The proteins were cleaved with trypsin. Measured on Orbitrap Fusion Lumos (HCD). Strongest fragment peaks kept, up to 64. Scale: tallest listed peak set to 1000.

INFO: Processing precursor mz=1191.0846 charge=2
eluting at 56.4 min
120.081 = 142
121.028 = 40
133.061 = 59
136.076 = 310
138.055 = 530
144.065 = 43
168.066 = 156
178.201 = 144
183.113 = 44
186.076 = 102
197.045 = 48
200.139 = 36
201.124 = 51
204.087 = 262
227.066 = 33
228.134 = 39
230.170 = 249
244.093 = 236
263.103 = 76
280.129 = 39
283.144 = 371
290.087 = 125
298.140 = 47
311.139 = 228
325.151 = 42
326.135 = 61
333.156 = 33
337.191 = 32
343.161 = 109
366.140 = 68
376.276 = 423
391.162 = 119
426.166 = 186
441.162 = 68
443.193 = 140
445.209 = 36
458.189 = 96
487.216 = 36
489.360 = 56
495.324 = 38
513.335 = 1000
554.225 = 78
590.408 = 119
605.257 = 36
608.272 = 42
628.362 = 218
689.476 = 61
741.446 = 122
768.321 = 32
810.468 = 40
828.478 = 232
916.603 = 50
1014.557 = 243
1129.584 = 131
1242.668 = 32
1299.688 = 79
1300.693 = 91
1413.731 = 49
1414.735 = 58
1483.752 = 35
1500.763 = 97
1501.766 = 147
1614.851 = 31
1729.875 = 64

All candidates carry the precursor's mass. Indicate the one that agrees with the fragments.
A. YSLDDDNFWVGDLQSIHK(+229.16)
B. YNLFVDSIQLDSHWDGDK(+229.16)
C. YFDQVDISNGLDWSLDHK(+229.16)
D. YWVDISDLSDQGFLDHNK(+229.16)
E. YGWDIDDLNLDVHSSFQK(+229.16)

Candidate C. In terms of matched b and y ions, the counts are 2 for A, 1 for B, 15 for C, 1 for D and 1 for E.

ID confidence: 0.99
Assignments: 376.276 [y1], 513.335 [y2], 628.362 [y3], 741.446 [y4], 828.478 [y5], 1014.557 [y6], 1129.584 [y7], 1242.668 [y8], 1299.688 [y9], 1413.731 [y10], 1500.763 [y11], 311.139 [b2], 426.166 [b3], 554.225 [b4], 768.321 [b6], 495.324 [y2-H2O], 810.468 [y5-H2O], 283.144 [a2], 183.113 [int IS-H2O], 200.139 [int QV-CO], 201.124 [int IS], 228.134 [int QV], 244.093 [int DQ], 263.103 [int FD], 343.161 [int DQV], 391.162 [int FDQ], 458.189 [int DQVD], 120.081 [Imm-F], 136.076 [Imm-Y], 230.170 [tag ion], 1300.693 [y9 isotope], 1414.735 [y10 isotope], 1501.766 [y11 isotope]